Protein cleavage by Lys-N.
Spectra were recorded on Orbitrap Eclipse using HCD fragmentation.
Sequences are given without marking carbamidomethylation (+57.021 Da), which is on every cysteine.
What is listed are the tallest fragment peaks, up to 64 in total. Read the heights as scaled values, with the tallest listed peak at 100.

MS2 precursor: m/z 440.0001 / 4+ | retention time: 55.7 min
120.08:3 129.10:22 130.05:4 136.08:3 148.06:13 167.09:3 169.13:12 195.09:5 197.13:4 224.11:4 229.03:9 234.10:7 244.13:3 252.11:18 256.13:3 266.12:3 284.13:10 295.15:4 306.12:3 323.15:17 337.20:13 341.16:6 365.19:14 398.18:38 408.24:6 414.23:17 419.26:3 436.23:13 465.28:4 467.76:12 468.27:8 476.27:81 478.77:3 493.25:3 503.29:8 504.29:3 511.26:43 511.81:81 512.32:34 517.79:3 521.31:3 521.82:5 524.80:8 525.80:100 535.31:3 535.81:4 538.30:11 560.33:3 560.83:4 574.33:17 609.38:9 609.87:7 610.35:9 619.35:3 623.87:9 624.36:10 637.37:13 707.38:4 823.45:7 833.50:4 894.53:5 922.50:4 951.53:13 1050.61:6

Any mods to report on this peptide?
None.

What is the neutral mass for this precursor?
1755.971 Da; that is (m/z − 1.00728) times 4.

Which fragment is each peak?
y3 +HAG (284.13), y4 +G (341.16), y5 +G (398.18), y6 +I (511.26), y6++ (256.13), y8 +PV (707.38), b4 (414.23), b9 (951.53), b9++ (476.27), b10 +V (1050.61), b10++ (525.80), b11++ +P (574.33), b12++ +V (623.87), y3-H2O (266.12), y4-H2O (323.15), b9-NH3++ (467.76), int. GH-CO (167.09), int. VP-CO (169.13), int. GH (195.09), int. VP (197.13), int. GGH (252.11), int. IGGH (365.19), int. PARVNV (637.37)

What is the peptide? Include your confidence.
KGLDPARVNVPVIGGHAG
Probability: 0.99

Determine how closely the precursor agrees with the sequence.
The computed m/z is 440.0009; the error is therefore -1.8 ppm.

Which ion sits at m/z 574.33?
Identity of m/z 574.33: b11++ - the first 11 residues (KGLDPARVNVP), charge 2+.